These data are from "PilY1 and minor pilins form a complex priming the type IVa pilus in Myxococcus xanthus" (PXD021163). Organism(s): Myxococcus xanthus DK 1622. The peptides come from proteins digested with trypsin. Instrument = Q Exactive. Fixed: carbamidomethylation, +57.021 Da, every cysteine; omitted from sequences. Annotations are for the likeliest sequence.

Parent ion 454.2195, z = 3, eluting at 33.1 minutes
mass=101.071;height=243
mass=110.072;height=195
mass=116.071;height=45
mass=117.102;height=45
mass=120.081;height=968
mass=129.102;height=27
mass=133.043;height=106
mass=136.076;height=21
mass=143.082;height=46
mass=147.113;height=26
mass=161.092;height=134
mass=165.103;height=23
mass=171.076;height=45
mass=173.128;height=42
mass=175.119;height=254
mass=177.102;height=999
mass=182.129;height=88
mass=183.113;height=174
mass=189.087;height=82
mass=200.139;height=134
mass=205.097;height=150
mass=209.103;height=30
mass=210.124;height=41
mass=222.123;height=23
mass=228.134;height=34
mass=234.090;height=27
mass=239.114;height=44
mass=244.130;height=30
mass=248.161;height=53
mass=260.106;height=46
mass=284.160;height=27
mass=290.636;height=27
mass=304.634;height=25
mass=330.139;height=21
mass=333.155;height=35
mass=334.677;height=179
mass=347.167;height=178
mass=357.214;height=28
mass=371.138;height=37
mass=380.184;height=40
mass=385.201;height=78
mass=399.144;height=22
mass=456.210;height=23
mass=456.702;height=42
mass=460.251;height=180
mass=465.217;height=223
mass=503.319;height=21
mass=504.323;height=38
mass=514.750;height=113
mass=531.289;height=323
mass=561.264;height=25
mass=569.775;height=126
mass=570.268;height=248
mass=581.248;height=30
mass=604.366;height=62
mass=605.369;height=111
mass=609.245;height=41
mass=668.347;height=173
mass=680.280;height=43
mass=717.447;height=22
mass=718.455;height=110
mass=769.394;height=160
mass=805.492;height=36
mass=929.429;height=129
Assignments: 101.071 immonium Q, 110.072 immonium H, 120.081 immonium F, 133.043 immonium C(cam), 175.119 y1, 177.102 a2, 200.139 int. QV-CO, 205.097 b2, 209.103 int. HA, 228.134 int. QV, 239.114 int. TH, 260.106 int. VC, 330.139 y3-NH3, 333.155 b3, 334.677 y6++, 347.167 y3, 385.201 y7++, 399.144 int. CTH, 456.210 y8-H2O++, 456.702 y8-NH3++, 460.251 y4, 465.217 y8++, 514.750 y9++, 531.289 y5, 569.775 y10-H2O++, 570.268 y10-NH3++, 668.347 y6, 769.394 y7, 929.429 y8
Assignment: GFQVCTHAIGDR
Confidence: very high
Not ruled out: nothing close
PTMs: only the fixed ones | Chemical formula: C57H89N19O18S | Monoisotopic mass: 1359.6354 Da | Precursor error: +1.0 ppm | Cleavages seen: 9 of 11 | From protein: Lipoprotein (MXAN_0659, Q1DEJ6) | Position in protein: 393-404